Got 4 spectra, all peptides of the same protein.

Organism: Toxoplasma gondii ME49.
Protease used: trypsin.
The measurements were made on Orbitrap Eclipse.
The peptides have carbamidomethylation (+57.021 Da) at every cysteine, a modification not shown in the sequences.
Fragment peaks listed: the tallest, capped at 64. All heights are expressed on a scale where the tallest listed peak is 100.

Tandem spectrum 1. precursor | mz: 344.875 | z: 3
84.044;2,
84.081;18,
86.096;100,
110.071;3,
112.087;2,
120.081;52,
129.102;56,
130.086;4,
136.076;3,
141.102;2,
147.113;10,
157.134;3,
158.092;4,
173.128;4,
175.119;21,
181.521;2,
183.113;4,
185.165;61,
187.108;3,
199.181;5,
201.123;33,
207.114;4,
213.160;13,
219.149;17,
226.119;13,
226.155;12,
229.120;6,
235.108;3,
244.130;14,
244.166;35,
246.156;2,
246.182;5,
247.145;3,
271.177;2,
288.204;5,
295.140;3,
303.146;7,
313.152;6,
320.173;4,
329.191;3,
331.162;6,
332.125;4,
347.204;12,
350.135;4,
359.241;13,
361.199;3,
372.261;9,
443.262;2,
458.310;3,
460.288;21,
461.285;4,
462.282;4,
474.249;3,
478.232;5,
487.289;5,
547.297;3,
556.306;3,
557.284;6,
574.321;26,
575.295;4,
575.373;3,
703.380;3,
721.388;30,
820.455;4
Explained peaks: y(1)+ 147.113, y(2)+ 244.166, y(3)+ 372.261, y(4)+ 487.289, y(5)+ 574.321, y(6)+ 721.388, y(6)++ 361.199, y(7)+ 820.455, b(2)+ 213.160, y(1)-H2O+ 129.102, y(1)-NH3+ 130.086, y(2)-H2O+ 226.155, y(5)-H2O+ 556.306, y(6)-H2O+ 703.380, a(2)+ 185.165, FS-CO internal 207.114, VF-CO internal 219.149, FS internal 235.108, DK internal 244.130, VF internal 247.145, SDK-H2O internal 313.152, SDK internal 331.162, FSD-H2O internal 332.125, FSD internal 350.135, FSDK internal 478.232, immonium K-NH3 84.081, immonium L/I 86.096, immonium F 120.081
Suggested sequence: VLVFSDKPK
Confidence: 99%

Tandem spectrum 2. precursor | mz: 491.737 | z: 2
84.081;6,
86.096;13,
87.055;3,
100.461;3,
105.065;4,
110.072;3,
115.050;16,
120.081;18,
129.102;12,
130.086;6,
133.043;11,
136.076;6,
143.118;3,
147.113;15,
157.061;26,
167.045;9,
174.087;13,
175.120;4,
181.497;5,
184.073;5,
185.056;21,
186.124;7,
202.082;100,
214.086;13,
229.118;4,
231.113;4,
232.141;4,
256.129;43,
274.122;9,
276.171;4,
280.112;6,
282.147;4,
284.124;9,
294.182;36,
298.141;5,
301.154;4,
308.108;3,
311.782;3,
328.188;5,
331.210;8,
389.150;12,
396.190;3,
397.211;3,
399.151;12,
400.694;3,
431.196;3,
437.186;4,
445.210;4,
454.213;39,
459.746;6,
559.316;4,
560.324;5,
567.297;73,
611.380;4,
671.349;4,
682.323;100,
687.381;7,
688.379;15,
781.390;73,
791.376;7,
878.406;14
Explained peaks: y(1)+ 147.113, y(2)+ 294.182, y(3)+ 454.213, y(4)+ 567.297, y(5)+ 682.323, y(6)+ 781.390, b(2)+ 202.082, b(3)+ 301.154, y(1)-H2O+ 129.102, y(1)-NH3+ 130.086, y(2)-H2O+ 276.171, y(3)-NH3+ 437.186, y(7)-NH3+ 878.406, b(2)-H2O+ 184.073, b(2)-NH3+ 185.056, b(3)-NH3+ 284.124, b(4)-NH3+ 399.151, a(2)+ 174.087, DL internal 229.118, LC internal 274.122, CF-CO internal 280.112, CF internal 308.108, VDL internal 328.188, DLC internal 389.150, immonium K-NH3 84.081, immonium L/I 86.096, immonium N 87.055, immonium F 120.081, immonium C(cam) 133.043
Suggested sequence: SNVDLCFK
Confidence: 99%

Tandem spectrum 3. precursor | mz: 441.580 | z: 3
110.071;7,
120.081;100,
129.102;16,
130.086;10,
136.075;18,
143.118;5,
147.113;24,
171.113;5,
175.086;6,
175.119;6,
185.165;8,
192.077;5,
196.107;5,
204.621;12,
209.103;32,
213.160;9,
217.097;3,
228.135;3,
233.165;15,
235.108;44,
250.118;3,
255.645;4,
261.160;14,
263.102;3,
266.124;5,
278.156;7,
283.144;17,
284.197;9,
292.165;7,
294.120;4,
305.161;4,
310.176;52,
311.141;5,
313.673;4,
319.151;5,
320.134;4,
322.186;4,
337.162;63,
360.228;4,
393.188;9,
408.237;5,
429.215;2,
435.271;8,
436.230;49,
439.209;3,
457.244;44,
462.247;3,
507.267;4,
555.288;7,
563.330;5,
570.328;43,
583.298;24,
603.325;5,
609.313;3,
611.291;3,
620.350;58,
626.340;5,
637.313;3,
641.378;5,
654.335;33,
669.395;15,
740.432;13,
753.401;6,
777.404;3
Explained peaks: y(1)+ 147.113, y(2)+ 310.176, y(3)+ 457.244, y(4)+ 570.328, y(5)+ 669.395, y(6)+ 740.432, b(2)+ 209.103, b(3)+ 337.162, b(4)+ 436.230, b(5)+ 583.298, b(6)+ 654.335, b(7)+ 753.401, y(1)-H2O+ 129.102, y(1)-NH3+ 130.086, y(2)-H2O+ 292.165, b(3)-H2O+ 319.151, b(3)-NH3+ 320.134, b(5)-H2O++ 283.144, b(6)-NH3+ 637.313, a(4)+ 408.237, a(6)+ 626.340, AV-CO internal 143.118, AV internal 171.113, VL-CO internal 185.165, VL internal 213.160, QV internal 228.135, LF-CO internal 233.165, LF internal 261.160, HQ internal 266.124, AVL internal 284.197, FY internal 311.141, VLF internal 360.228, immonium H 110.071, immonium F 120.081, immonium Y 136.075
Suggested sequence: AHQVFAVLFYK
Confidence: 99%

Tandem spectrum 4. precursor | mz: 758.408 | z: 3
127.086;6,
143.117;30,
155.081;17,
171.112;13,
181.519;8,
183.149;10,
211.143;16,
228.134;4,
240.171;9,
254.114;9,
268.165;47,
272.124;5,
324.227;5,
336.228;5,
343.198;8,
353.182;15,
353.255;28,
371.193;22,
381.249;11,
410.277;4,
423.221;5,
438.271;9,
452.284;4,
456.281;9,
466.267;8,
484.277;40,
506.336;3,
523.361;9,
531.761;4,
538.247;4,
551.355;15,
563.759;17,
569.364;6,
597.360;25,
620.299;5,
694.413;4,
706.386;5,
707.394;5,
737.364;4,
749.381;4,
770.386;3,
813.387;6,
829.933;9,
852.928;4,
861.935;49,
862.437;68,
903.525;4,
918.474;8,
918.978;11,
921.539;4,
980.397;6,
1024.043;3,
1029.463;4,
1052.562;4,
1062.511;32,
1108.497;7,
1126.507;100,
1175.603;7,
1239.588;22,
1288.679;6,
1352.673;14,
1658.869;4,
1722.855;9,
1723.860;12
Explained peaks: y(3)+ 423.221, y(4)+ 538.247, y(6)+ 813.387, y(8)+ 1029.463, y(9)+ 1126.507, y(9)++ 563.759, y(10)+ 1239.588, y(10)++ 620.299, y(11)+ 1352.673, y(15)+ 1722.855, y(15)++ 861.935, y(16)++ 918.474, b(2)+ 171.112, b(3)+ 228.134, b(5)+ 438.271, b(6)+ 551.355, b(10)+ 921.539, y(6)-CH4SO+ 749.381, y(9)-CH4SO+ 1062.511, y(9)-H2O+ 1108.497, y(9)-CH4SO++ 531.761, y(11)-CH4SO+ 1288.679, y(15)-CH4SO+ 1658.869, y(15)-CH4SO++ 829.933, y(15)-H2O++ 852.928, b(10)-H2O+ 903.525, a(2)+ 143.117, a(5)+ 410.277, a(6)+ 523.361, PSS-H2O internal 254.114, GPL internal 268.165, PSS internal 272.124, PLI internal 324.227, PSSV internal 371.193, GPLI internal 381.249, PSSVI internal 484.277, PSSVII internal 597.360, y(15)++ isotope 862.437, y(16)++ isotope 918.978, y(15)+ isotope 1723.860
Suggested sequence: AVGPLIPSSVIIPTDM(ox)KDFEK
Confidence: 99%

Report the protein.
Thioredoxin, putative (TGME49_209950, A0A125YN61).

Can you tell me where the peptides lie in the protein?
AHQVFAVLFYK (52-62), AVGPLIPSSVIIPTDMKDFEK (137-157), VLVFSDKPK (168-176), SNVDLCFK (283-290).

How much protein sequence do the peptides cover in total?
Coverage: 49 of 424 residues, 12%.